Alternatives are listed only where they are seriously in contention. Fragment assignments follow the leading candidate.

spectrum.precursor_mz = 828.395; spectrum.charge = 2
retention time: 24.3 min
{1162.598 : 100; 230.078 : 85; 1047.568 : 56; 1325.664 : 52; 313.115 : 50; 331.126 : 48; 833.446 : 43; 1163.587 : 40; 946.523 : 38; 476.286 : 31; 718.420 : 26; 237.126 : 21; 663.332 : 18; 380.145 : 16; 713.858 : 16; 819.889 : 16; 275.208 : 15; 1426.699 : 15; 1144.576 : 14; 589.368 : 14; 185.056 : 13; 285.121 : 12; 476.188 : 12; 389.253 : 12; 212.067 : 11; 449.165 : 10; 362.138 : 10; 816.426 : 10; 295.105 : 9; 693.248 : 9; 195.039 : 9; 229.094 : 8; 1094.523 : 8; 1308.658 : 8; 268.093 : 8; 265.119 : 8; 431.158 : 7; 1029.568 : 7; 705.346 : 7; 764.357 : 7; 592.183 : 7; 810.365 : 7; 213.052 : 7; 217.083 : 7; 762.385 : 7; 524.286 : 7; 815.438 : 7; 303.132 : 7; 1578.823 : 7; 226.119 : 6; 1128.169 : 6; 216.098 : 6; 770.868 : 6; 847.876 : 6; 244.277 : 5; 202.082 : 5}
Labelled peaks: {"275.208": "y2 +KK", "389.253": "y3 +N", "476.286": "y4 +S", "589.368": "y5 +L", "718.420": "y6 +E", "833.446": "y7 +D", "946.523": "y8 +L", "1047.568": "y9 +T", "524.286": "y9²⁺", "1162.598": "y10 +D", "1325.664": "y11 +Y", "663.332": "y11²⁺", "1426.699": "y12 +T", "713.858": "y12²⁺", "770.868": "y13²⁺ +N", "230.078": "b2 +DN", "331.126": "b3 +T", "815.438": "y7-H2O", "1029.568": "y9-H2O", "1144.576": "y10-H2O", "705.346": "y12-NH3²⁺", "212.067": "b2-H2O", "213.052": "b2-NH3", "313.115": "b3-H2O", "592.183": "b5-NH3", "693.248": "b6-NH3", "202.082": "a2", "303.132": "a3", "819.889": "prec-NH3²⁺", "216.098": "internal NT", "217.083": "internal DT", "237.126": "internal TY-CO", "265.119": "internal TY", "362.138": "internal TYD-H2O", "380.145": "internal TYD"}
Candidate: DNTYDTLDELSNKK
Confidence: high, 99%
Next best: none
Theoretical neutral mass: 1654.7686 Da | Bonds covered: 12 of 13 | Order not fixed by the main ion series: none

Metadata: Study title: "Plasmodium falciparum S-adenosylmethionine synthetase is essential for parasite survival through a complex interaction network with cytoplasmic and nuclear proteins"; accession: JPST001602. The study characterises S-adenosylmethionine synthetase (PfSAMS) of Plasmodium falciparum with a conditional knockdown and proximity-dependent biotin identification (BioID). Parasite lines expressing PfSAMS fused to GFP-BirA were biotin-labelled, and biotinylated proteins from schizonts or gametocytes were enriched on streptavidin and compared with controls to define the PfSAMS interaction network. Conditions of this sample: organism: Plasmodium falciparum; strain: NF54; extract: streptavidin pull-down of biotinylated proteins; method: nanoLC-MS/MS Orbitrap Exploris 480 DDA positive mode. Protein digestion was performed with trypsin. Fragmentation type: HCD.